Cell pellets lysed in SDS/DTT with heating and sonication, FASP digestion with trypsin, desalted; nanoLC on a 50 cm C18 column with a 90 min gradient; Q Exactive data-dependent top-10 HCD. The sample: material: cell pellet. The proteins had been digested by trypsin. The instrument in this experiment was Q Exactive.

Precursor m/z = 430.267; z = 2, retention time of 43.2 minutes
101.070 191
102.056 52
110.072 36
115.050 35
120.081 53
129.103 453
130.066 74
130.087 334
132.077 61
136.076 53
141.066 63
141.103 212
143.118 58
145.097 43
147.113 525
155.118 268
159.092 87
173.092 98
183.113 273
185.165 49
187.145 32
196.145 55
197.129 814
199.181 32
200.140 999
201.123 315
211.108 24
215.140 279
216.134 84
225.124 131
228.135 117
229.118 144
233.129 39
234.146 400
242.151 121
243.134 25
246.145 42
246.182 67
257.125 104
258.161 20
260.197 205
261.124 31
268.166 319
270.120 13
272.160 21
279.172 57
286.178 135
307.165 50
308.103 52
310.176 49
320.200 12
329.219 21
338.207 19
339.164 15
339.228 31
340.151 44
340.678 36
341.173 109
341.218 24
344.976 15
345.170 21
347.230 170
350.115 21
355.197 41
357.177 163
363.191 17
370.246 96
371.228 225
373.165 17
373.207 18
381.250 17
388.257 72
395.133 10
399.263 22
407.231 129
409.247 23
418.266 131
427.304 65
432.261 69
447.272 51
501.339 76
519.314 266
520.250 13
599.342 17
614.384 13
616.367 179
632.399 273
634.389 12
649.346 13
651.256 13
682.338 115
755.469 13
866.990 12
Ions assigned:
y1 +K 147.11
y2 +S 234.15
y3 +L 347.23
y4 +A 418.27
y5 +T 519.31
y6 +I 632.40
b2 +NI 228.14
b3 +I 341.22
y1-H2O 129.10
y1-NH3 130.09
y2-H2O 216.13
y3-H2O 329.22
y4-NH3²⁺ 201.12
y6-H2O 614.38
b2-NH3 211.11
a2 200.14
int ITA-H2O 268.17
int ALS 272.16
int ITA 286.18
int TALS 373.21
int IITA 399.26
Ranking:
* NIITALSK, probability 0.99
PTMs: none | Molecular formula: C38H70N10O12 | Monoisotopic mass: 858.5175 Da | Intensity explained: 44% | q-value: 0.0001 | Neutral mass: 858.519 Da